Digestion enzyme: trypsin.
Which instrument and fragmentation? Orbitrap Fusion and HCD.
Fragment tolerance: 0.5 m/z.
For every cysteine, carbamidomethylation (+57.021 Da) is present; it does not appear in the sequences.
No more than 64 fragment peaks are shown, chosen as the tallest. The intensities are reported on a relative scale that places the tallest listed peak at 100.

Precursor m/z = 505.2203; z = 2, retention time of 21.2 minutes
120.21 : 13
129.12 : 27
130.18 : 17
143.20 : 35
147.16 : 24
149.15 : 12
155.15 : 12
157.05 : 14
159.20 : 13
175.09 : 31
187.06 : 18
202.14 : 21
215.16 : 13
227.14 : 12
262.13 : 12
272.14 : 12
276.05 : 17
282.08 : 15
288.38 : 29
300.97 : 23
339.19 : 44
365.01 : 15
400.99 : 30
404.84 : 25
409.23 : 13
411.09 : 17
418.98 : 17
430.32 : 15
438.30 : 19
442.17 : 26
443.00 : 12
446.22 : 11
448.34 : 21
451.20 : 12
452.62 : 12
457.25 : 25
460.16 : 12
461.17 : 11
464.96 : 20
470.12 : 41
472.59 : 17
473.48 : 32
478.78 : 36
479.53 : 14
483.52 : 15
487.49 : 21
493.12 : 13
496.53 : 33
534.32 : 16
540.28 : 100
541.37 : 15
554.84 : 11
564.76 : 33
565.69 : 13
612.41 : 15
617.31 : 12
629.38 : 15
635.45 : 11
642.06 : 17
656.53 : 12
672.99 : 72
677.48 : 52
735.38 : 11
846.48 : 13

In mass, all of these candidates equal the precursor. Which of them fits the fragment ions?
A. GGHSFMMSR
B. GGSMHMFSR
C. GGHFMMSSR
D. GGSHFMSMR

Choice B (GGSMHMFSR).

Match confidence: 99%
Ions assigned: 120.21 (immonium F), 175.09 (y1+), 202.14 (b3+), 262.13 (y2+), 339.19 (y5++), 404.84 (y6++), 409.23 (y3+), 448.34 (y7++), 470.12 (b5+), 496.53 (prec-H2O++), 540.28 (y4+), 541.37 (y4+ M+1), 677.48 (y5+)